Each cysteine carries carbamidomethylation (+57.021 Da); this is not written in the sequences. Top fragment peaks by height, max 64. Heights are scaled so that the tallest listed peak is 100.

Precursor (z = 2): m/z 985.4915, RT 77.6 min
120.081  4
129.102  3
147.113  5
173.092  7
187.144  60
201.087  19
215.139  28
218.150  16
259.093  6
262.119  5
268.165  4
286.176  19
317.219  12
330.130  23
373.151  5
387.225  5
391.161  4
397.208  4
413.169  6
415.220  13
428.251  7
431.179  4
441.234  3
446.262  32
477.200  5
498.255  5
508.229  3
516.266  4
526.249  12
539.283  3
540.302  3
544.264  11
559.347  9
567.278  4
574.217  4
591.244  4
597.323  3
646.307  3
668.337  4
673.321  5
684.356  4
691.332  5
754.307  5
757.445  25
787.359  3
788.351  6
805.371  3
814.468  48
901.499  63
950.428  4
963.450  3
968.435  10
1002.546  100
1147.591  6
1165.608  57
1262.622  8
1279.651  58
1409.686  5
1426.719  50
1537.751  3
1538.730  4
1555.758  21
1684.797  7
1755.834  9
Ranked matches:
  TIAEEFNYTSGPTIEVAK: high
Calculated monoisotopic mass: 1968.9680 Da; Precursor mass error: +0.2 ppm; Matched intensity: 94%; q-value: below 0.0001; Protein match: Large ribosomal subunit protein uL18c (KIW84_010377, A0A9D5BBD9); Protein positions: 102-119; Taxon: Pisum sativum
Ions assigned:
- 1002.546: y10
- 901.499: y9
- 187.144: a2
- 1279.651: y12
- 1165.608: y11
- 1426.719: y13
- 814.468: y8
- 446.262: y4
- 215.139: b2
- 757.445: y7
- 330.130: int. AEE
- 1555.758: y14
- 286.176: b3
- 201.087: int. AE
- 218.150: y2
- 415.220: b4
- 317.219: y3
- 526.249: b5-H2O
- 544.264: b5
- 968.435: b8
- 1755.834: y16
- 559.347: y5
- 1262.622: y12-NH3
- 173.092: int. AE-CO
- 1684.797: y15
- 428.251: y4-H2O
- 259.093: int. EE
- 1147.591: y11-H2O
- 788.351: b7-NH3
- 147.113: y1
- 673.321: b6-H2O
- 387.225: a4
- 373.151: int. EFN-H2O
- 691.332: b6
- 262.119: int. FN
- 477.200: int. AEEF
- 1409.686: y13-NH3
- 397.208: b4-H2O
- 516.266: a5
- 950.428: b8-H2O
- 1538.730: y14-NH3
- 120.081: F immonium
- 391.161: int. EFN
- 268.165: b3-H2O
- 441.234: int. PTIE
- 540.302: int. PTIEV
- 1537.751: y14-H2O
- 805.371: b7
- 787.359: b7-H2O
- 129.102: y1-H2O

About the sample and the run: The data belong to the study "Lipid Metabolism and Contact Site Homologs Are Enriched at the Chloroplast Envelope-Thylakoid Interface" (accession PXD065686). The sample was obtained from Lathyrus oleraceus. Sample details: material: chloroplast membrane fraction; extract: sucrose gradient membrane fraction, in-gel tryptic digest. Peptides were generated by digestion with trypsin. The spectra were recorded on Orbitrap Eclipse.